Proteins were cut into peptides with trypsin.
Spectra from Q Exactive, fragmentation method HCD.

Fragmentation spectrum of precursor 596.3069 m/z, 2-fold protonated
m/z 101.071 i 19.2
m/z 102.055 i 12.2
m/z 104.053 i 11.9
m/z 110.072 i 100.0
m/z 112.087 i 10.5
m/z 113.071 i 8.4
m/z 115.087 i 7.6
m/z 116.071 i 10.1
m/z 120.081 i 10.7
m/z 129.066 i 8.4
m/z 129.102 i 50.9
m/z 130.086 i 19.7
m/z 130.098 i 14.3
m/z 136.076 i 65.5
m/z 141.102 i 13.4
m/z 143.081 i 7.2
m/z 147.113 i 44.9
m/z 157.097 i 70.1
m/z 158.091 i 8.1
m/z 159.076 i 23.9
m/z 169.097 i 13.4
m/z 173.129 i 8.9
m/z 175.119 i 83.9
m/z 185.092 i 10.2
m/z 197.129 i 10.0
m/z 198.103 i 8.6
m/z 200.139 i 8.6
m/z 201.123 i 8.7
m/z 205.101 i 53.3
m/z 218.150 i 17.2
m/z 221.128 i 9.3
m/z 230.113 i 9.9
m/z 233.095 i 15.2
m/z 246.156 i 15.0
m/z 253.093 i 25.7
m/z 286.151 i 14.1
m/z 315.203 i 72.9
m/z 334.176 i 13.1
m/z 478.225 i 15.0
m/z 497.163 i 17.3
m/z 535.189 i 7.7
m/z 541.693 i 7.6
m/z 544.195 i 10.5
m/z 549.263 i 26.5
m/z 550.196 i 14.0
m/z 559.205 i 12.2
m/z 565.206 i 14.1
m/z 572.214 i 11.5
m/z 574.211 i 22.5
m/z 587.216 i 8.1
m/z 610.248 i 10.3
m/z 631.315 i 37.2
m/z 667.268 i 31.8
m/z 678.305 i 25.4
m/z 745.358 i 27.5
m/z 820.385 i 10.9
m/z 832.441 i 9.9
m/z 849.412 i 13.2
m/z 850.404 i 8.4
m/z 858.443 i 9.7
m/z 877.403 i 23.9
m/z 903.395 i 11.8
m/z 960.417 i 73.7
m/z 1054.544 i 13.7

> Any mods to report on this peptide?
Modifications to report: none.

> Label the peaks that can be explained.
102.055 is imm E; 110.072 is imm H; 129.102 is y1-H2O; 130.086 is y1-NH3; 147.113 is y1; 200.139 is y2-H2O; 201.123 is y2-NH3; 218.150 is y2; 253.093 is b2; 315.203 is y3; 497.163 is b4; 610.248 is b5; 667.268 is b6; 849.412 is a8; 877.403 is b8; 1054.544 is y10

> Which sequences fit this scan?
1. HDEDLGPLPAK 0.90